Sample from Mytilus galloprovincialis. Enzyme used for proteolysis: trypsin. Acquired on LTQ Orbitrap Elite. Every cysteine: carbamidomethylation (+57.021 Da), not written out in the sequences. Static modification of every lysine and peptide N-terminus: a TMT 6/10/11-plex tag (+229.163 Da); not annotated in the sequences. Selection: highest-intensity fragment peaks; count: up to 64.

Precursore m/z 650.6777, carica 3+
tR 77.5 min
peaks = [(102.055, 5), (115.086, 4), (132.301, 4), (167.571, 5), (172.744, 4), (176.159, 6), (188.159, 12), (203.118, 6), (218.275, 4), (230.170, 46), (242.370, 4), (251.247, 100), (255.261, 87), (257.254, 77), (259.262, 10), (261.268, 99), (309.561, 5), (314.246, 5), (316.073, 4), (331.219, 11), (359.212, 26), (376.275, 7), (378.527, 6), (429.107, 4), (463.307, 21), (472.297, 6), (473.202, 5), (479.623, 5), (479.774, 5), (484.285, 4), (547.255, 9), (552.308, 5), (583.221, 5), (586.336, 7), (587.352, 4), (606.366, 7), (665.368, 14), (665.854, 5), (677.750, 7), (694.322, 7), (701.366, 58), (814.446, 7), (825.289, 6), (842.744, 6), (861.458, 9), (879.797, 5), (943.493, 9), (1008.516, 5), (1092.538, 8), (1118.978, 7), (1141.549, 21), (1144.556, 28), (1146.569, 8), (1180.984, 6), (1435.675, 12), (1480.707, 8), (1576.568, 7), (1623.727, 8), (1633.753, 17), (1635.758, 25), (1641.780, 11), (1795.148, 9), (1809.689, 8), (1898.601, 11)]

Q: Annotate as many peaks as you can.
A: 102.06 imm E | 230.17 whole tag | 331.22 a1 | 359.21 b1 | 376.28 y1 | 463.31 y2 | 472.30 b2 | 586.34 b3 | 665.37 y4 | 701.37 b4 | 814.45 b5 | 861.46 y6-NH3 | 943.49 b6

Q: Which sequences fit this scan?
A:
- EINDIEEGRSDSK | 99%